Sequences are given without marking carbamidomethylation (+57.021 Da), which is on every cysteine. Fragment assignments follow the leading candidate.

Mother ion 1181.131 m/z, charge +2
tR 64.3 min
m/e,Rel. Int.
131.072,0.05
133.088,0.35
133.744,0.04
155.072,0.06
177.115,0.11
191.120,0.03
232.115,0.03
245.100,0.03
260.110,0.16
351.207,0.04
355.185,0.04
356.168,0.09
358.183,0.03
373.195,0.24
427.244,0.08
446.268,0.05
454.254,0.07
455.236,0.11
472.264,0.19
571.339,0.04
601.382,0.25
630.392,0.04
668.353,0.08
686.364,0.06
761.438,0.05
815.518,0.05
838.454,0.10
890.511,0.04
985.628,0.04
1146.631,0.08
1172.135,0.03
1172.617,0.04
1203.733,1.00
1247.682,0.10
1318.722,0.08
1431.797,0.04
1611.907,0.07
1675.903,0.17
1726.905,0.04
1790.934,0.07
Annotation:
  446.268 y4
  630.392 y6
  761.438 y7
  1146.631 y12
  1247.682 y13
  1318.722 y14
  1431.797 y15
  1675.903 y17
  838.454 y17²⁺
  1790.934 y18
  260.110 b2
  373.195 b3
  472.264 b4
  571.339 b5
  686.364 b6
  1611.907 y17-CH4SO
  355.185 b3-H2O
  356.168 b3-NH3
  454.254 b4-H2O
  455.236 b4-NH3
  668.353 b6-H2O
  232.115 a2
  1172.135 precursor-H2O²⁺
  1172.617 precursor-NH3²⁺
  245.100 internal PM[Oxidation]
  358.183 internal PM[Oxidation]L
ID: QMLVVDPM[Oxidation]LATGGSAIMAIDALK
Conf.: confident, 99%
Other contenders: nothing close
Modified residues: oxidation on M8; Molecular formula: C102H177N25O32S3; Calculated mass: 2360.2154 Da; Share of listed intensity explained: 49%; Bonds covered: 12 of 22; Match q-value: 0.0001; Taxon: Carnobacterium divergens; Observed mass: 2360.247 Da; Stretches of unproven order: Q1-M2, P7-M8, G12-I16, A18-I19, D20-K23

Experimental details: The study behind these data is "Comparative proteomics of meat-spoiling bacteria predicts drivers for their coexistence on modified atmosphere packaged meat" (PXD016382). Recorded for this sample: material: bacterial cells; medium: meat simulation medium; time: exponential growth phase. Digestion of the proteins employed trypsin. Instrument: Q Exactive HF-X, HCD.